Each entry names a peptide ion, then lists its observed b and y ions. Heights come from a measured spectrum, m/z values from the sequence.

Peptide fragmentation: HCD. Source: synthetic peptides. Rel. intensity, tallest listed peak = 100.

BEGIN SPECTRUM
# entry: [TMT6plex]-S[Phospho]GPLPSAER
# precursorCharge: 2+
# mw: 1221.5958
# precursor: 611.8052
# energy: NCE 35
[175.1190,100] <y1>
[304.1616,5] <y2>
[375.1987,6] <y3>
[397.1686,37] <b1>
[454.1900,5] <b2>
[551.2428,2] <b3>
[559.2834,42] <y5>
[664.3268,33] <b4>
[672.3675,2] <y6>
[769.4203,18] <y7>
[826.4418,45] <y8>
[848.4117,2] <b6>
[919.4488,3] <b7>
[1048.4913,8] <b8>
END SPECTRUM

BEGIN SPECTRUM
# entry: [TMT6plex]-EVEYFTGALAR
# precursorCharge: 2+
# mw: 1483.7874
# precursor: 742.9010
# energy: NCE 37
[175.1190,91] <y1>
[246.1561,11] <y2>
[359.2128,88] <b1>
[430.2773,22] <y4>
[458.2812,36] <b2>
[487.2987,15] <y5>
[587.3238,82] <b3>
[588.3464,23] <y6>
[735.4148,23] <y7>
[750.3871,81] <b4>
[897.4556,37] <b5>
[898.4781,61] <y8>
[998.5032,14] <b6>
[1027.5208,39] <y9>
[1055.5247,38] <b7>
[1126.5891,100] <y10>
[1239.6459,10] <b9>
[1310.6830,17] <b10>
END SPECTRUM

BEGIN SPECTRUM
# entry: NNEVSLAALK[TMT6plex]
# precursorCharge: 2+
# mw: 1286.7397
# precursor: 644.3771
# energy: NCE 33
[229.0931,57] <b2>
[358.1357,66] <b3>
[376.2757,62] <y1>
[457.2041,6] <b4>
[489.3598,52] <y2>
[530.3342,4] <y8²⁺>
[560.3969,72] <y3>
[631.4340,82] <y4>
[744.5181,29] <y5>
[831.5501,100] <y6>
[930.6185,28] <y7>
[1059.6611,4] <y8>
END SPECTRUM